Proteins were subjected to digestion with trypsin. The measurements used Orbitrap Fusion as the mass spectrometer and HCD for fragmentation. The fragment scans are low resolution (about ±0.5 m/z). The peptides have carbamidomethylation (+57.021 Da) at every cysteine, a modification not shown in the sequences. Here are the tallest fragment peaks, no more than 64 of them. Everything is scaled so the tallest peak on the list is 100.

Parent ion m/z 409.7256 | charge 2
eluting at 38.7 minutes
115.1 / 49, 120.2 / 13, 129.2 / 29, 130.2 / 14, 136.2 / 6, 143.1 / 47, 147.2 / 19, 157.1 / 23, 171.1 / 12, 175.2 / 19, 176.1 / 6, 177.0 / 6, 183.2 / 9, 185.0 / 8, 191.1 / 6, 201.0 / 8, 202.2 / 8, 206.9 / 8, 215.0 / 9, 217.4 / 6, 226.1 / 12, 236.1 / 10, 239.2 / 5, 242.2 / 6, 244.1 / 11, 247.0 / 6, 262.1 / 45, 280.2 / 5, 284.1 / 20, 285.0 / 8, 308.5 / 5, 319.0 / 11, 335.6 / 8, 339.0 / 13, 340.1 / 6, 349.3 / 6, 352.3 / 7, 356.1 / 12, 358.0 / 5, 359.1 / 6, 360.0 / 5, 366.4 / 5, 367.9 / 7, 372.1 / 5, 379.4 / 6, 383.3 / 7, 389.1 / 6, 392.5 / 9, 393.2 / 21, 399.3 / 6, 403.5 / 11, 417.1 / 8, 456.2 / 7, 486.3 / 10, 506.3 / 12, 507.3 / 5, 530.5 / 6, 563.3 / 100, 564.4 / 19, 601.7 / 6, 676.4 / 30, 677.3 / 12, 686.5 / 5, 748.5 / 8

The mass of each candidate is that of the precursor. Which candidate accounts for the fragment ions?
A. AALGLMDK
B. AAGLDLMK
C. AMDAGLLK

AALGLMDK, option A.

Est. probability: 99%
Peak labels: 115.1 is a2, 143.1 is b2, 147.2 is y1, 262.1 is y2, 339.0 is y6^2, 393.2 is y3, 506.3 is y4, 507.3 is y4 M+1, 563.3 is y5, 564.4 is y5 M+1, 676.4 is y6, 677.3 is y6 M+1